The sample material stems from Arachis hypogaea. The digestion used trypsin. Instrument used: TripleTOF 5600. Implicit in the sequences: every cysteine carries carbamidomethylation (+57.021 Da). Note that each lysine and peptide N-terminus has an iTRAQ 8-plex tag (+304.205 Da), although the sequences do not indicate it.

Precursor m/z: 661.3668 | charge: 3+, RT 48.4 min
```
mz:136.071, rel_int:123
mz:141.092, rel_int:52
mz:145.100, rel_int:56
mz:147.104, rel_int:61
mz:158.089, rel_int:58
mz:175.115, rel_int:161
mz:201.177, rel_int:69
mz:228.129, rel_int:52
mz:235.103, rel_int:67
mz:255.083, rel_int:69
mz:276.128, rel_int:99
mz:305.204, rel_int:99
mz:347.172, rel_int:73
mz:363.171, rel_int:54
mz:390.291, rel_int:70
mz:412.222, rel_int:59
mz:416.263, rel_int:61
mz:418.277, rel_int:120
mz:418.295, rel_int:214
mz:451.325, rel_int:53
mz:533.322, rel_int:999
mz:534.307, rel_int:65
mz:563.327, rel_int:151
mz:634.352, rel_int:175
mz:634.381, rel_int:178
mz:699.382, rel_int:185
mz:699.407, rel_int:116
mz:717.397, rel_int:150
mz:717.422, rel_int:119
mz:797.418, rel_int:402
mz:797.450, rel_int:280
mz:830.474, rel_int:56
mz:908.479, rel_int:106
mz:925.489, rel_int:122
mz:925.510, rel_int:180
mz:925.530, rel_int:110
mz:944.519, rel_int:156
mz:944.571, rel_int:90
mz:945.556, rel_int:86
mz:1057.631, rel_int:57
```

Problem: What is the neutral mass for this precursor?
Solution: Taking the proton mass 1.00728 off the m/z and then multiplying by 3 gives 1981.079 Da.

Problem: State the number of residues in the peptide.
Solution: It has 14 residues.

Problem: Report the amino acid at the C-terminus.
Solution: Arginine (R).

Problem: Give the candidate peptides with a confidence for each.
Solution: IDPSLNLQYAFQLR
Assignment confidence: very high

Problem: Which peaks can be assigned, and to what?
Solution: [(347.172, "internal-AFQ"), (416.263, "y3"), (418.295, "b1"), (533.322, "b2"), (563.327, "y4"), (699.407, "b4-H2O"), (717.397, "b4"), (797.418, "y6"), (908.479, "y7-NH3"), (925.489, "y7"), (944.519, "b6"), (1057.631, "b7")]

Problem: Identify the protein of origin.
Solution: Peroxidase (Ahy_A01g001543, A0A445ENL7), residues 219 to 232 (other genes whose proteins hold it: 1).